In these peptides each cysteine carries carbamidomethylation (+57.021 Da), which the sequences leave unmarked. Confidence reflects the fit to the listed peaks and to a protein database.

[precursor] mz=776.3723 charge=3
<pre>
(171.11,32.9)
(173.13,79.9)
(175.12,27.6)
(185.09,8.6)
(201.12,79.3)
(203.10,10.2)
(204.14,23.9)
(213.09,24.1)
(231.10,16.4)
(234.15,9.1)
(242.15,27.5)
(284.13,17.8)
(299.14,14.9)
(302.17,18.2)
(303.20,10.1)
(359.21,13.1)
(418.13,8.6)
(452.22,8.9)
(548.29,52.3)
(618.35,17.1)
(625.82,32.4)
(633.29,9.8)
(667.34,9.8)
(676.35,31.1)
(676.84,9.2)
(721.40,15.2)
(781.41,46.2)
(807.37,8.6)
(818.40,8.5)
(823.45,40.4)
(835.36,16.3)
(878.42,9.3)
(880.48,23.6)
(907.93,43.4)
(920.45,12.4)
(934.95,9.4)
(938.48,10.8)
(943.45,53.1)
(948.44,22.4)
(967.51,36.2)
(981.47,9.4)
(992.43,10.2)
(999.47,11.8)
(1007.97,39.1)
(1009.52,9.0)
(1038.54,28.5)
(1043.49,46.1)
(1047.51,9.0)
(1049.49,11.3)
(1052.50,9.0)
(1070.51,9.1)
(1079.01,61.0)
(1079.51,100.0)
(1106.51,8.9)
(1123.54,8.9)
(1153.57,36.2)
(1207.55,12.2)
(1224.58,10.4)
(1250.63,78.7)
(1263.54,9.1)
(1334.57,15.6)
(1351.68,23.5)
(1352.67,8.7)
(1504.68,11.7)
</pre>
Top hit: GIAAEAPMREEYADFKPFER
ID confidence: fairly confident
Modified residues: none
Elemental formula: C104H155N27O32S
Theoretical neutral mass: 2326.1052 Da
Mass error: -4.4 ppm
Bond coverage: 10 of 19
Fragment assignments: 171.11 (b2), 175.12 (y1), 242.15 (b3), 548.29 (y4), 823.45 (y6), 907.93 (y14^2), 934.95 (y15-NH3^2), 938.48 (y7), 943.45 (y15^2), 999.47 (y16-NH3^2), 1007.97 (y16^2), 1009.52 (y8), 1043.49 (y17^2), 1070.51 (y18-NH3^2), 1079.01 (y18^2), 1079.51 (y18^2+i), 1504.68 (b14)
Probable second peptide in the scan: TVTPDASVYSDIVGK, charge 2, m/z 776.40; its peaks: 201.12 (b2), 204.14 (y2), 302.17 (b3), 303.20 (y3), 618.35 (y6), 781.41 (y7), 880.48 (y8), 967.51 (y9), 1038.54 (y10), 1250.63 (y12), 1351.68 (y13)

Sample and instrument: The sample material stems from Zalophus californianus. Sample conditions: material: cerebrospinal fluid; setting: stranded animals in rehabilitation, collected post-mortem. Digest: trypsin. For these measurements the instrument was Orbitrap Fusion Lumos.